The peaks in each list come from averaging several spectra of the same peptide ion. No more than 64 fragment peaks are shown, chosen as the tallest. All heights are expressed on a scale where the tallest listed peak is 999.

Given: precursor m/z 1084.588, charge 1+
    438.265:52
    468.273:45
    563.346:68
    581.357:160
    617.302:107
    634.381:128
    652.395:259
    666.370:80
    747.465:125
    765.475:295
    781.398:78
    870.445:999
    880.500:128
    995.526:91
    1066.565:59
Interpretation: TLPGVLALDDA
P(correct): 99%
PTMs: none | Elemental formula: C48H81N11O17 | Calculated mass: 1083.5812 Da | Order taken from the database: T1-L2, P3-V5
What each peak is:
internal PGVLA: 438.265
b5: 468.273
b6-H2O: 563.346
b6: 581.357
y6: 617.302
b7-H2O: 634.381
b7: 652.395
b8-H2O: 747.465
b8: 765.475
y9: 870.445
b9: 880.500
b10: 995.526
prec-H2O: 1066.565

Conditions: Derived from Zea mays. The experiment used CID for fragmentation.